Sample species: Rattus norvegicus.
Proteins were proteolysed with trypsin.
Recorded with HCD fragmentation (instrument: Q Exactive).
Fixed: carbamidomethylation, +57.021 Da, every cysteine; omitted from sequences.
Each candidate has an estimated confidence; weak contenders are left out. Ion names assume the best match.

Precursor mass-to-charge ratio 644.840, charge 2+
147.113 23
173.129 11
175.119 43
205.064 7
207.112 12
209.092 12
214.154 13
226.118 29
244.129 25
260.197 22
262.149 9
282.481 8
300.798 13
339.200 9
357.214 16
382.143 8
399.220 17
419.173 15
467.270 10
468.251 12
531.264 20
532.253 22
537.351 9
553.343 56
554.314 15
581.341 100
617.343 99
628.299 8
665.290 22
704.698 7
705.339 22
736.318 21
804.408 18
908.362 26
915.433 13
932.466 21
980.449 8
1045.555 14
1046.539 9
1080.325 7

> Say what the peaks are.
147.113 y1, 226.118 b2-H2O, 244.129 b2, 260.197 y2, 339.200 b3-H2O, 357.214 b3, 705.339 y6, 804.408 y7, 915.433 y8-NH3, 932.466 y8, 1045.555 y9

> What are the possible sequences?
- DKIQVSENDLK: high

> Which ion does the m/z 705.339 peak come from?
m/z 705.339 is due to y6, that is, the last 6 residues (SENDLK), charge 1+.

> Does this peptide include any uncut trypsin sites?
The sequence shows 1: after K2.

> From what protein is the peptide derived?
24-hydroxycholesterol 7-alpha-hydroxylase (Cyp39a1, A6JJ27), residues 314 to 324; the same sequence is also encoded elsewhere (other genes: 1).